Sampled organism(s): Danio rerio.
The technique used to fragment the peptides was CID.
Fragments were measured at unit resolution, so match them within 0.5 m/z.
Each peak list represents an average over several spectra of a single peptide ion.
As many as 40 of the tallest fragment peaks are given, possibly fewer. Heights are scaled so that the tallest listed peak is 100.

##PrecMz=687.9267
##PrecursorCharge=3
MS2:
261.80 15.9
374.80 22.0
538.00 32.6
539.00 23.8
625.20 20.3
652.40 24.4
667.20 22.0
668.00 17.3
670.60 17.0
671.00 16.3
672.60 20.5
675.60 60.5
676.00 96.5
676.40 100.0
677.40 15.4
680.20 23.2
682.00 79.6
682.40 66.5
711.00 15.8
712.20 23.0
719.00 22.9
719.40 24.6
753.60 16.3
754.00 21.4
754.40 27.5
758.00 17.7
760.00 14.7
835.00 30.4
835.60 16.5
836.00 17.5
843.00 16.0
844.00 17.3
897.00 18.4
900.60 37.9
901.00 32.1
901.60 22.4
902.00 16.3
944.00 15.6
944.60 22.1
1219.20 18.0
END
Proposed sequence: SYEC(cam)MSDC(cam)ADMSSYLSR
Est. probability: 0.99
Molecular formula: C81H124N22O33S4
Theoretical neutral mass: 2060.7584 Da
Bonds covered: 9 of 16
Order taken from the database: S1-M5, D7-D10
Assigned peaks: b11^2 (676.00) | precursor-18^3 (682.00) | b15^2 (900.60) | y4 (538.00) | b14-18^2 (835.00) | b12^2 (719.40) | y6 (712.20) | b16^2 (944.60) | y5 (625.20) | b10 (1219.20) | b6 (758.00) | b14^2 (844.00) | b5 (671.00)